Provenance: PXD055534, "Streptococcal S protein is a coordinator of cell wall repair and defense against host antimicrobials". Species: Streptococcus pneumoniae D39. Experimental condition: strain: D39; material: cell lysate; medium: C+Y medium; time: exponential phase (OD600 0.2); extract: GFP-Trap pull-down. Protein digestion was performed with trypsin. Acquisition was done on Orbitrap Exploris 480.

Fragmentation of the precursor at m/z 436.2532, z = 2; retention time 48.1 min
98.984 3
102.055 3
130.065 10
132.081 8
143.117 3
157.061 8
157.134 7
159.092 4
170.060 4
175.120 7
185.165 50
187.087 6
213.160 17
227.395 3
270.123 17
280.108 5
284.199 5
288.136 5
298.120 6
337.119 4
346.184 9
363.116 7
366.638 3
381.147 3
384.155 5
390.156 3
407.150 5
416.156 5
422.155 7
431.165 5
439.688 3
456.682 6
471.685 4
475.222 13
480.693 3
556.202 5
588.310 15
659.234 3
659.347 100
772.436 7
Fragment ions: y1 = 175.120, y3 = 346.184, y4 = 475.222, y5 = 588.310, y6 = 659.347, y7 = 772.436, b2 = 213.160, b3 = 284.199, a2 = 185.165, immonium E = 102.055
Likeliest peptide: VIAIENGR (confident, 99%)
PTMs: none | Formula: C37H66N12O12 | Theoretical neutral mass: 870.4923 Da | Mass error: -0.5 ppm | Matched intensity: 59% | Backbone bonds with an ion: 6 of 7 | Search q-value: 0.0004 | Protein match: Cell division ATP-binding protein FtsE (ftsE, A0A0H2ZM82) | Protein's organism: Streptococcus pneumoniae